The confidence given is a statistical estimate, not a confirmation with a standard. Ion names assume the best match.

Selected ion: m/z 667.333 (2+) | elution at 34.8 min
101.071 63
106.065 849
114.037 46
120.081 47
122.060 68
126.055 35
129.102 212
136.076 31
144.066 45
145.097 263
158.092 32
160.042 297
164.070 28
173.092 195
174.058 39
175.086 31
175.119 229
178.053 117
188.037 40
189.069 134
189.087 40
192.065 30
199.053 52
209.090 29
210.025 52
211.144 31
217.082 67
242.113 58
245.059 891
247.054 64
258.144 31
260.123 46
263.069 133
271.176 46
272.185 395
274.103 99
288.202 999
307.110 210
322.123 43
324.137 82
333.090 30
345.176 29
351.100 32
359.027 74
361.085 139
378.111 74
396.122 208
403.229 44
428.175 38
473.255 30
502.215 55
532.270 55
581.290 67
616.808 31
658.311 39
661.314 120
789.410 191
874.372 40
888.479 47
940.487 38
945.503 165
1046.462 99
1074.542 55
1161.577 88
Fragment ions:
288.202	y2
145.097	a2
175.119	y1
173.092	b2
789.410	y6
945.503	y8
661.314	y5
1046.462	b10
274.103	internal-SEG
1161.577	y10
581.290	y10^2+
242.113	b3-18
532.270	y4
1074.542	y9
502.215	internal-KEED
888.479	y7
260.123	b3
271.176	y2-17
403.229	y3
428.175	b5-18
158.092	y1-17
616.808	y11^2+
473.255	y8^2+
Possible identities:
#1 TASEGVKEEDIR (99%)
Calculated mass: 1332.6521 Da
Matched intensity: 38%
Cleavages seen: 11 of 11
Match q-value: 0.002
Protein match: Ribonuclease E (rne, A0R152)
Neutral mass: 1332.651 Da

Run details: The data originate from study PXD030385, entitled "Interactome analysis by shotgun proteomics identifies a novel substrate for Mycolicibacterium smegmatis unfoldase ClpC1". The sample originates from Mycolicibacterium smegmatis MC2 155. Conditions of this sample: strain: MC2155; treatment: anti-FLAG co-immunoprecipitation. Proteins were cut into peptides with trypsin. Measured on Q Exactive.